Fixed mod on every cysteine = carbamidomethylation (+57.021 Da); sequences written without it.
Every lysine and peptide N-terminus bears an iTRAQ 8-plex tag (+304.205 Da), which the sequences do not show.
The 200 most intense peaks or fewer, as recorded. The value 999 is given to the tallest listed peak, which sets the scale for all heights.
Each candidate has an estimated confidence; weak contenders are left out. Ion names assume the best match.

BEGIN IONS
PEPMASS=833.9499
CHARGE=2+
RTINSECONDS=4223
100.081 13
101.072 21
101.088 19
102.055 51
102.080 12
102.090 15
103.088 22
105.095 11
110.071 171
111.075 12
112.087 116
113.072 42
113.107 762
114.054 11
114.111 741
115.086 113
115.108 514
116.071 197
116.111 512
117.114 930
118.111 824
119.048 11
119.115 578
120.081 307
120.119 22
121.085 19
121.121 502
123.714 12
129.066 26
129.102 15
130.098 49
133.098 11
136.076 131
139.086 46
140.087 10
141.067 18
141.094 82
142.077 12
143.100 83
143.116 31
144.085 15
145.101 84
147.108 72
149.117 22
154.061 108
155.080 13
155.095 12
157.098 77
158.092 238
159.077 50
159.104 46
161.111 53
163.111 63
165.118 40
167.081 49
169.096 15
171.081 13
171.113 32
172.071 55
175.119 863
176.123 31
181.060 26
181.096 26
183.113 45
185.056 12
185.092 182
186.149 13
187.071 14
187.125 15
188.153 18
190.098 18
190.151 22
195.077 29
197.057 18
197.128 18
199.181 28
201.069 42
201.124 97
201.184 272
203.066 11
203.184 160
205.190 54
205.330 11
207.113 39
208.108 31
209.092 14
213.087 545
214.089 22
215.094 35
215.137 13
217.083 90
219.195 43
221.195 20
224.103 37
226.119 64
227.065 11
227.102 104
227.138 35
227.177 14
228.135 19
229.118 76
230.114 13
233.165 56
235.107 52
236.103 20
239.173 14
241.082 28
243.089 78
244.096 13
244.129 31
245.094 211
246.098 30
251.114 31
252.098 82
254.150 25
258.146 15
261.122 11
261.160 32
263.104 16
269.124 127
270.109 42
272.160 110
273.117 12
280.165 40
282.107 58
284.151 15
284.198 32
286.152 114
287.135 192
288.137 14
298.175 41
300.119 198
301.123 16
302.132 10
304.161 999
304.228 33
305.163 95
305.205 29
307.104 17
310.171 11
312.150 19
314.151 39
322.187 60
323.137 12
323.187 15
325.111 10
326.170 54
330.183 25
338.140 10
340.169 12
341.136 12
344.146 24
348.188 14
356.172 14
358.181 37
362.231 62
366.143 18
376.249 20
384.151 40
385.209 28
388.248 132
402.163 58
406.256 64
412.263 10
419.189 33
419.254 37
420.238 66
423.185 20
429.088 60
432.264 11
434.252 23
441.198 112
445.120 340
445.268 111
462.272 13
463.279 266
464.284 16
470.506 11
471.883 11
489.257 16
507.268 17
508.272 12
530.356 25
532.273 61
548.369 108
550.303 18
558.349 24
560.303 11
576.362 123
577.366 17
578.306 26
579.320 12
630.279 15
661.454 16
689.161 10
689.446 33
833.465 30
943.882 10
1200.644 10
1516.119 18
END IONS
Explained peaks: 102.055: E immonium, 112.087: R-NH3 immonium, 113.107: tag reporter, 114.111: tag reporter, 115.108: tag reporter, 116.111: tag reporter, 117.114: tag reporter, 118.111: tag reporter, 119.115: tag reporter, 120.119: tag reporter, 121.121: tag reporter, 158.092: y1-NH3, 175.119: y1, 176.123: y1 13C, 282.107: int SPD-H2O, 284.198: int GLL, 286.152: y2-H2O, 287.135: y2-NH3, 288.137: y2-NH3 13C, 300.119: int SPD, 301.123: int SPD 13C, 304.161: y2, 305.163: y2 13C, 326.170: int PDI, 330.183: int LFS-H2O, 344.146: int DID, 348.188: int LFS, 402.163: y3-NH3, 406.256: b1, 419.189: y3, 441.198: int PDID, 445.268: b2-H2O, 463.279: b2, 464.284: b2 13C, 532.273: y4, 548.369: a3, 558.349: b3-H2O, 576.362: b3, 577.366: b3 13C, 630.279: y5-NH3, 661.454: a4, 689.446: b4
Peptide call: TGLLFSPDIDER, confident
PTMs: only the fixed ones; Molecular formula: C67[13C]7H119N18[15N]O24; Precursor mass error: -1.7 ppm; Cleavages seen: 8 of 11; Order not fixed by the main ion series: F5-D8

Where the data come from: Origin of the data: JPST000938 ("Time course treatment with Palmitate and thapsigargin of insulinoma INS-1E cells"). Material from Rattus rattus was analysed. Sample conditions: material: INS-1E insulinoma cells; strain: INS-1E. Protease used: trypsin. Run on LTQ Orbitrap Velos, fragmented with HCD.